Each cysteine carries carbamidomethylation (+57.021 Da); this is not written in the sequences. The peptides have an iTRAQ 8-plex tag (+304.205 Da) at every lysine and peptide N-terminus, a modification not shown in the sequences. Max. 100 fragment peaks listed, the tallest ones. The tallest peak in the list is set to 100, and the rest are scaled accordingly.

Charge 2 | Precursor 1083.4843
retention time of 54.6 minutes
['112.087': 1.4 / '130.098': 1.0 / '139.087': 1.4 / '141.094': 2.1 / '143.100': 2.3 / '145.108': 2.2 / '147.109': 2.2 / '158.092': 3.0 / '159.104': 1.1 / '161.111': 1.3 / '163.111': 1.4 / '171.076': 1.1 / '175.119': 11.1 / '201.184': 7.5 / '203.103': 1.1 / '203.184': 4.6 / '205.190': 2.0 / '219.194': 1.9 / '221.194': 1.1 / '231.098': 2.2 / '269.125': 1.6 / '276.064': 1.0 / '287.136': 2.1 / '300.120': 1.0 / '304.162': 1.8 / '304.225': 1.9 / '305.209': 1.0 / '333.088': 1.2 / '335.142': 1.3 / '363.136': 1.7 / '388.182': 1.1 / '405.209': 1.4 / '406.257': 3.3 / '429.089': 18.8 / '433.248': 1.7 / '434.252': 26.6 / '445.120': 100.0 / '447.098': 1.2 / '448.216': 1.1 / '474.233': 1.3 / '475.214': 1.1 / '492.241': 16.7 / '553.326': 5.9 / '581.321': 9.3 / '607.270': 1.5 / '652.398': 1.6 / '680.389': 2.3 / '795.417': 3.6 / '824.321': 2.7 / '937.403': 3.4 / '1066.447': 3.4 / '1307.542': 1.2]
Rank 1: EFVDGM(+15.99)TELGCDSTER
Certainty: very strong, 99%
Calculated mass: 2164.9560 Da
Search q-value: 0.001
Fragment matches:
- 112.087: imm R-NH3
- 158.092: y1-NH3+
- 175.119: y1+
- 287.136: y2-NH3+
- 304.162: y2+
- 305.209: whole tag
- 333.088: internal GCD
- 388.182: y3-NH3+
- 405.209: y3+
- 406.257: a1+
- 434.252: b1+
- 474.233: y4-H2O+
- 475.214: y4-NH3+
- 492.241: y4+
- 553.326: a2+
- 581.321: b2+
- 607.270: y5+
- 652.398: a3+
- 680.389: b3+
- 795.417: b4+
- 824.321: y7+
- 937.403: y8+
- 1066.447: y9+
- 1307.542: y12-CH4SO+

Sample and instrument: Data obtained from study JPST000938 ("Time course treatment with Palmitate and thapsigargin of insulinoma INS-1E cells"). Derived from Rattus rattus. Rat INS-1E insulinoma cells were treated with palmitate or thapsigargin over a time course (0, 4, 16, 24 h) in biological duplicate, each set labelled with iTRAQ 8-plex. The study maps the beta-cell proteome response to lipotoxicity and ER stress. Conditions of this sample: material: INS-1E insulinoma cells; strain: INS-1E. The enzyme used for digestion was trypsin. Acquired on LTQ Orbitrap Velos with HCD.